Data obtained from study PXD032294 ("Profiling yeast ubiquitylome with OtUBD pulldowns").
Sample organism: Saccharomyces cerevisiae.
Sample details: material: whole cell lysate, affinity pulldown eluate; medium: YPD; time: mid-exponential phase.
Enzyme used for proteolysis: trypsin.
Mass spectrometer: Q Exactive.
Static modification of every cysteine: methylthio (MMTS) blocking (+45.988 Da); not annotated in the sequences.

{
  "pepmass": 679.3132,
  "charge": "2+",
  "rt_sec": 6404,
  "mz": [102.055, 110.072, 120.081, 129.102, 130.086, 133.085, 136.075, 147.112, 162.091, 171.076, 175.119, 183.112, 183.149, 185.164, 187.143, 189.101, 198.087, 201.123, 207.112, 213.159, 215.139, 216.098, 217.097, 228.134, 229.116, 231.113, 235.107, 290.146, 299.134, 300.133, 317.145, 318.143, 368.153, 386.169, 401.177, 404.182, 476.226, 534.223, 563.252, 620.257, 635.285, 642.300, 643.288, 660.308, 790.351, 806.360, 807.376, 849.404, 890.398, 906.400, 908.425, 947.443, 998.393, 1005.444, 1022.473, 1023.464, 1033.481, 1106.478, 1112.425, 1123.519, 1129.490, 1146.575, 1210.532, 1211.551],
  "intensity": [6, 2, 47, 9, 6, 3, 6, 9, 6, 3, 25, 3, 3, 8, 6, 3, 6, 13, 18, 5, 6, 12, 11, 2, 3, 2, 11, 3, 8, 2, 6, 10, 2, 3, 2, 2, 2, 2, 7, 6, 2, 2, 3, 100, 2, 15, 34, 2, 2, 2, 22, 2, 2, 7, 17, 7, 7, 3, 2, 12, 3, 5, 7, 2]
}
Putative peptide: FSTNTFPSWDR, very high, 99%
Mods: none
Molecular formula: C62H84N16O19
Monoisotopic mass: 1356.6099 Da
Matched intensity: 68%
Bond coverage: 10 of 10
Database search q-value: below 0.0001
Protein: Glutamate synthase [NADH] (GLT1, Q12680)
Organism: Saccharomyces cerevisiae
Precursor neutral mass: 1356.612 Da
Order not shown by the fragments: none
Explained peaks: 660.308 is y5 | 120.081 is imm. F | 807.376 is y6 | 175.119 is y1 | 908.425 is y7 | 207.112 is a2 | 1022.473 is y8 | 216.098 is internal TN | 1123.519 is y9 | 217.097 is b2-18 | 235.107 is b2 | 318.143 is b3-18 | 299.134 is internal TNT-18 | 1210.532 is y10 | 563.252 is y4 | 1005.444 is y8-17 | 317.145 is internal TNT | 198.087 is internal TN-18 | 290.146 is y2 | 1106.478 is y9-17 | 643.288 is y5-17 | 642.300 is y5-18 | 790.351 is y6-17 | 476.226 is y3 | 534.223 is b5-17